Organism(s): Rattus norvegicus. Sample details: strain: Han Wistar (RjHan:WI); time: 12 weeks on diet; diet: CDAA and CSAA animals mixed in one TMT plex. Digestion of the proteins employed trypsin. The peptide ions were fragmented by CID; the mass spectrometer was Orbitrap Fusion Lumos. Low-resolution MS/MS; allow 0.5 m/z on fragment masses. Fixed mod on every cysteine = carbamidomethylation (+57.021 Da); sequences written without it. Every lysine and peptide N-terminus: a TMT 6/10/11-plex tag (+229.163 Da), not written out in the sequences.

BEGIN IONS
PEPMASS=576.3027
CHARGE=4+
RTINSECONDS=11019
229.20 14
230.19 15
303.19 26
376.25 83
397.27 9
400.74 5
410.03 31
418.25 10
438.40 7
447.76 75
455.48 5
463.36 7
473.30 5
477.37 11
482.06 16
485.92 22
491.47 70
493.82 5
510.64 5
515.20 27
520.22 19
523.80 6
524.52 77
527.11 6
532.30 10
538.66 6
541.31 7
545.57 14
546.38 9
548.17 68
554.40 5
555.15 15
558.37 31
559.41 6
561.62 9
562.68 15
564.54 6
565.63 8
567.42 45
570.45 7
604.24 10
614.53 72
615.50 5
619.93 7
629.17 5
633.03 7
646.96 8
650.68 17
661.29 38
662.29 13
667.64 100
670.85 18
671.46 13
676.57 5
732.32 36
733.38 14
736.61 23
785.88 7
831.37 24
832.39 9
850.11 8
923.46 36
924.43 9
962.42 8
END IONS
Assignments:
m/z 667.64: b15^3
m/z 524.52: b11^3
m/z 447.76: b9^3
m/z 614.53: b8^2
m/z 491.47: b10^3
m/z 548.17: b12^3
m/z 661.29: y5
m/z 732.32: y6
m/z 410.03: b8^3
m/z 303.19: y2
m/z 831.37: y7
m/z 736.61: b10^2
m/z 670.85: b9^2
m/z 482.06: y8^2
m/z 733.38: y6 M+1
m/z 662.29: y5 M+1
m/z 532.30: b2-NH3
m/z 418.25: y3
m/z 604.24: y4
m/z 397.27: b4^2
m/z 832.39: y7 M+1
m/z 962.42: y8
m/z 850.11: b13^2
m/z 785.88: b11^2
Peptide matches: {"YREDLLAHLMVAGWDQR": "99%"}
Modifications: only the fixed ones | Formula: C100[13C]4H161N28[15N]O28S | Theoretical neutral mass: 2301.1891 Da | Mass error: -3.2 ppm | Bonds covered: 9 of 16 | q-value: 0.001 | Source protein: Proteasome subunit beta type-9 (Psmb9, A0A8I6AMP2) | Position in protein: 125-141 | Taxon: Rattus norvegicus | Measured neutral mass: 2301.182 Da | Order not shown by the fragments: Y1-D4, L5-H8, Q16-R17